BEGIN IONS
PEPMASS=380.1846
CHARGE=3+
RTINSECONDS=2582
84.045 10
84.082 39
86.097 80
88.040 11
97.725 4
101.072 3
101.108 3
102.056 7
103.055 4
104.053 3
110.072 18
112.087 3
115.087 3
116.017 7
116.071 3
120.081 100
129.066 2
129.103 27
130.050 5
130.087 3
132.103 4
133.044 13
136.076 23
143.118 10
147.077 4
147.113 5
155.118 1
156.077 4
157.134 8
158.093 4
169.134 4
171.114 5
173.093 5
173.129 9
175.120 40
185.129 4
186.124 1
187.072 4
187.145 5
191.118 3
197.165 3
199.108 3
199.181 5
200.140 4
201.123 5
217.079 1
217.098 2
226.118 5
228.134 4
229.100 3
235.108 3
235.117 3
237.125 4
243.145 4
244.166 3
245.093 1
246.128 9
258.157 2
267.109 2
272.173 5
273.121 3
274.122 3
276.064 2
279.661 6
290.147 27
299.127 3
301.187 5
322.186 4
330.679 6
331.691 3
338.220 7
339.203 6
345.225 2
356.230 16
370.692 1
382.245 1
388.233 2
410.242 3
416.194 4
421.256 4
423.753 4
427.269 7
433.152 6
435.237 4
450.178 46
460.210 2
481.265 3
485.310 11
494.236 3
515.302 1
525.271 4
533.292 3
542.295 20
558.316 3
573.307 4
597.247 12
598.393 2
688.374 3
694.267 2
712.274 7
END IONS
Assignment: KNLADFC[+57.0215]DR
How sure: very high, 99%
Modifications: carbamidomethylation on C7
Molecular formula: C47H75N15O16S
Monoisotopic mass: 1137.5237 Da
Error: +7.3 ppm
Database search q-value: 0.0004
Organism: Nematostella vectensis
Neutral mass: 1137.532 Da
Order not fixed by the main ion series: K1-N2
Peak assignments: immonium K-NH3 84.082 | immonium L/I 86.097 | immonium D 88.040 | a1+ 101.108 | immonium R-NH3 112.087 | immonium F 120.081 | immonium C(cam) 133.044 | int LA-CO 157.134 | y1-NH3+ 158.093 | y1+ 175.120 | int LA 185.129 | int AD 187.072 | int NL-CO 200.140 | y3-NH3++ 217.079 | b2-NH3+ 226.118 | int NL 228.134 | b2+ 243.145 | y2-NH3+ 273.121 | int C[+57.0215]D 276.064 | y2+ 290.147 | y4++ 299.127 | b3-H2O+ 338.220 | b3-NH3+ 339.203 | b3+ 356.230 | b4-NH3+ 410.242 | b7-H2O++ 416.194 | b4+ 427.269 | y3-NH3+ 433.152 | y3+ 450.178 | b5-NH3+ 525.271 | b5+ 542.295 | y4+ 597.247 | y5-H2O+ 694.267 | y5+ 712.274

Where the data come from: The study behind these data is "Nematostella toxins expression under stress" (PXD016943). The sample was taken from Nematostella vectensis. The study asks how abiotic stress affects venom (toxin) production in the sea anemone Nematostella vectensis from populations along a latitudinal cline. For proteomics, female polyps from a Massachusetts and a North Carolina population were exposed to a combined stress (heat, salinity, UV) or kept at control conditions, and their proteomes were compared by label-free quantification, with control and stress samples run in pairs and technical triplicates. Experimental condition: material: whole polyps (3 females pooled); strain: North Carolina population; treatment: control (20 °C, normal conditions). Proteins were proteolysed with trypsin. Run on Q Exactive, fragmented with HCD.